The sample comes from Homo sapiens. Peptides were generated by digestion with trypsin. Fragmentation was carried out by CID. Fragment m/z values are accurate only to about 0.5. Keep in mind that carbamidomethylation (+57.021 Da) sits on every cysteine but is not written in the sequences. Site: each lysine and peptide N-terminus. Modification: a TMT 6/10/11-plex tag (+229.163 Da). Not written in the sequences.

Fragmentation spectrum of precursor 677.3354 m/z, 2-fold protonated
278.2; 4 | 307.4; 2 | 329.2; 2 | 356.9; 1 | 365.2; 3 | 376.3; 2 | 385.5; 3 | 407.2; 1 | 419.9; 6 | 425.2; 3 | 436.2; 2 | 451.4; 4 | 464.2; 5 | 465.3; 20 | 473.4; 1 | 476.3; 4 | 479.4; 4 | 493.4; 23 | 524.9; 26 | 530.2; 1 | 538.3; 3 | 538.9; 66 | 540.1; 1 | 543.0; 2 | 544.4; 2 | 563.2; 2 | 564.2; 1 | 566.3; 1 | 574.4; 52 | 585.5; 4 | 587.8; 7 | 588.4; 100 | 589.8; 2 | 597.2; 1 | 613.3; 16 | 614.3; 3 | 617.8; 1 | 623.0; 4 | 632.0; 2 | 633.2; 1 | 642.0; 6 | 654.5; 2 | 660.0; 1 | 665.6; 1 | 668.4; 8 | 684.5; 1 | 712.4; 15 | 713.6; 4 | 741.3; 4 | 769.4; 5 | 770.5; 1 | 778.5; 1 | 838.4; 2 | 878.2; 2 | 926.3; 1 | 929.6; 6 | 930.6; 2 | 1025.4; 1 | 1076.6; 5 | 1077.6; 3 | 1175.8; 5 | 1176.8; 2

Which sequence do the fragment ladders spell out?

From precursor m/z 677.3354 and charge 2+, the neutral mass comes to 1352.656 Da.

y ladder, starting at 19.018 for water plus a proton, read from the C-terminus:
y2 278.2: +259.2 = a mass that would fit C(+57.02) + V, or M + Q
y3 425.2: +147.0 = F
y? 741.3: +316.1 = a mass that would fit C(+57.02) + R
Going from the last y ion to the whole peptide (MH+): 612.4 = a gap that this step does not resolve

b series from the N-terminal end, starting value H+ (1.007):
b2 476.3: +475.3 = a mass that would fit D + M, or F + V, or M(+15.99) + V, after taking off the terminal +229.16
b3 613.3: +137.0 = H
b4 712.4: +99.1 = V
b5 769.4: +57.0 = G
b6 929.6: +160.2 = C(+57.02)
b7 1076.6: +147.0 = F
b8 1175.8: +99.2 = V
Remainder from the last b ion to MH+ minus water: 159.9 = C(+57.02)

Together the steps give [475.3 Da]HVGCFVC, with each open stretch written as its mass.

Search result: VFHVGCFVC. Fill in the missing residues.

475.3 Da is [+229.1629]-VF, whose residues add up to 475.300.
The peptide's calculated mass is 1352.657 Da.

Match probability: 99%
Identified fragments:
* 278.2 = y2+
* 425.2 = y3+
* 465.3 = b6++
* 476.3 = b2+
* 538.9 = b7++
* 585.5 = a3+
* 588.4 = b8++
* 613.3 = b3+
* 614.3 = b3+ 13C
* 668.4 = precursor-H2O++
* 712.4 = b4+
* 713.6 = b4+ 13C
* 741.3 = y6+
* 769.4 = b5+
* 770.5 = b5+ 13C
* 929.6 = b6+
* 930.6 = b6+ 13C
* 1076.6 = b7+
* 1077.6 = b7+ 13C
* 1175.8 = b8+
* 1176.8 = b8+ 13C